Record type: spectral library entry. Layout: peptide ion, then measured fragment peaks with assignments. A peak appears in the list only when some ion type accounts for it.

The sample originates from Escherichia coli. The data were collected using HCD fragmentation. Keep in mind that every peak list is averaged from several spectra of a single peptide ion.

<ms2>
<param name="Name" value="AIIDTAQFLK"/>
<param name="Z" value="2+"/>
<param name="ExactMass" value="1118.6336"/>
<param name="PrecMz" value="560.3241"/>
<moz>84.05 84.08 86.10 88.04 101.07 101.11 120.08 129.10 130.09 147.11 155.08 157.13 173.09 185.13 189.09 199.18 200.10 201.12 217.08 227.18 229.12 233.16 260.20 261.16 298.21 301.15 330.17 347.17 389.22 401.20 407.27 416.18 448.22 518.30 535.33 606.36 707.41 804.42 822.44 917.51 935.52</moz>
<i>0.045 0.090 1.000 0.016 0.052 0.013 0.131 0.147 0.060 0.133 0.018 0.677 0.015 0.303 0.013 0.052 0.021 0.073 0.024 0.018 0.059 0.015 0.034 0.015 0.014 0.021 0.019 0.017 0.013 0.015 0.062 0.032 0.019 0.018 0.025 0.037 0.105 0.026 0.185 0.015 0.186</i>
<assignment>"imm(Q-NH3)" "imm(K-NH3)" "imm(L/I)" "imm(D)" "imm(Q)" "imm(K)" "imm(F)" "y1-H2O" "y1-NH3" "y1" "int. TA-H2O" "a2" "int. TA" "b2" "int. DT-CO" "int. II-CO" "int. AQ" "int. ID-CO" "int. DT" "int. II" "int. ID" "int. FL-CO" "y2" "int. FL" "b3" "int. TAQ" "int. IDT" "int. AQF" "int. QFL" "int. IDTA" "y3" "int. DTAQ" "int. TAQF" "y4-NH3" "y4" "y5" "y6" "y7-H2O" "y7" "y8-H2O" "y8"</assignment>
</ms2>
Assignment confidence: secure, 99%